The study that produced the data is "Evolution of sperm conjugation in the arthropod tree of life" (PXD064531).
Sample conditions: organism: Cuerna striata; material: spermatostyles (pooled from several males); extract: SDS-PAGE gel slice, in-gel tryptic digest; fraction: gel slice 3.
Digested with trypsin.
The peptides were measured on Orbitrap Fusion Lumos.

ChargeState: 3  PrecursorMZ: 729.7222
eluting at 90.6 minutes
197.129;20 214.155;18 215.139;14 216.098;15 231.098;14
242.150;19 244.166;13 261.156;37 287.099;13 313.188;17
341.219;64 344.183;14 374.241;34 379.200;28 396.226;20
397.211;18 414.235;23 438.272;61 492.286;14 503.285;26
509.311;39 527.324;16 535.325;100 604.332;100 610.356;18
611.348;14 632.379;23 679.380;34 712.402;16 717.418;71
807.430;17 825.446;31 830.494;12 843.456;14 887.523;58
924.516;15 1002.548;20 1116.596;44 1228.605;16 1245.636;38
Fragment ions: y2 261.156, y3 374.241, y4 503.285, y5 604.332, y6 717.418, y7 830.494, y8 887.523, y9 1002.548, y10 1116.596, y11 1245.636, b2 242.150, b3 313.188, b4 414.235, b5 527.324, b8 843.456, y11-NH3 1228.605, b4-H2O 396.226, b4-NH3 397.211, b5-H2O 509.311, b6-H2O 610.356, b8-H2O 825.446, b9-H2O 924.516, a2 214.155, internal-TI-H2O 197.129, internal-TI 215.139, internal-SQ 216.098, internal-TE 231.098, internal-NDG 287.099, internal-ITE 344.183
Peptide call: QLATITSQVENDGLITELNK
Assignment confidence: 99%
PTMs: none | Precursor error: +0.8 ppm | Intensity explained: 67% | Measured neutral mass: 2186.145 Da | Order taken from the database: Q1-L2, T6-Q8, N19-K20